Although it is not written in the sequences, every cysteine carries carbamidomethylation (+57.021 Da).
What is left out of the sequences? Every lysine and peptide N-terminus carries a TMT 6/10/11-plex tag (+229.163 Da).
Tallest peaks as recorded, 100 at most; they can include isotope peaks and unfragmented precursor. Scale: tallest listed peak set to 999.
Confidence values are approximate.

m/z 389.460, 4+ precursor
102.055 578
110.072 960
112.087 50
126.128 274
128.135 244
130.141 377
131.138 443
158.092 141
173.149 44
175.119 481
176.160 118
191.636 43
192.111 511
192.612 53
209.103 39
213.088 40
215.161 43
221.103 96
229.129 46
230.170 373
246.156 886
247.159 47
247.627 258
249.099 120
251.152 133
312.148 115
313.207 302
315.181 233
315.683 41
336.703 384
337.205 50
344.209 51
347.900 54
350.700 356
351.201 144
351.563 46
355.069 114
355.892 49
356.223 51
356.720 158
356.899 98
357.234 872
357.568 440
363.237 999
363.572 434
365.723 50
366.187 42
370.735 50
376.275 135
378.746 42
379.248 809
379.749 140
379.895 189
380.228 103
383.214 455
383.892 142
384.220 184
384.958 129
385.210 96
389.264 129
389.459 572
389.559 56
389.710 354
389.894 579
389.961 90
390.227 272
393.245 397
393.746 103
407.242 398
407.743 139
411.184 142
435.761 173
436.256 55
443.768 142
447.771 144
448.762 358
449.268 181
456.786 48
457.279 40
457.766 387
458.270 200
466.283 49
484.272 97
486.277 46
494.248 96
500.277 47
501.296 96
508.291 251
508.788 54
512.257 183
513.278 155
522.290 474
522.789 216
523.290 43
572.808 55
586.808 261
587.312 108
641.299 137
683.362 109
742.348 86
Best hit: RDQALTEEHAR
Confidence in the match: confident
Chemical formula: C61[13C]4H108N21[15N]O22 | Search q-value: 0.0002 | Protein match: Alpha-actinin-1 (Actn1, Q7TPR4) | Residues: 614-624 | Neutral mass: 1553.811 Da | Residues whose order the peaks leave open: R1-D2
Assignments: {"102.055": "imm. E", "110.072": "imm. H", "112.087": "imm. R-NH3", "126.128": "reporter", "128.135": "reporter", "130.141": "reporter", "131.138": "reporter", "158.092": "y1-NH3", "175.119": "y1", "192.111": "y3^2", "192.612": "y3^2 13C", "209.103": "internal HA", "229.129": "y2-NH3", "230.170": "cleaved tag", "246.156": "y2", "247.159": "y2 13C", "247.627": "y4-H2O^2", "251.152": "b2^2", "312.148": "y5-H2O^2", "315.181": "b3^2", "315.683": "b3^2 13C", "350.700": "b4^2", "351.201": "b4^2 13C", "366.187": "y3-NH3", "383.214": "y3", "384.220": "y3 13C", "384.958": "parent-H2O^4", "385.210": "parent-H2O^4 13C", "389.459": "parent^4", "389.710": "parent^4 13C", "389.961": "parent^4 13C2", "407.242": "b5^2", "407.743": "b5^2 13C", "448.762": "b6-H2O^2", "449.268": "b6-H2O^2 13C", "457.766": "b6^2", "458.270": "b6^2 13C", "484.272": "b2-NH3", "494.248": "y4-H2O", "501.296": "b2", "512.257": "y4", "513.278": "b7-H2O^2", "522.290": "b7^2", "522.789": "b7^2 13C", "523.290": "b7^2 13C2", "586.808": "b8^2", "587.312": "b8^2 13C", "641.299": "y5", "683.362": "b4-NH3", "742.348": "y6"}

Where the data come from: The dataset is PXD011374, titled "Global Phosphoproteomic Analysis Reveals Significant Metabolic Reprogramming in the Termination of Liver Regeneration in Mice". The sample analysed here came from Mus musculus. Sample conditions: material: liver; extract: phosphopeptides (IMAC enrichment). Digested with trypsin. Acquired on Q Exactive Plus with HCD.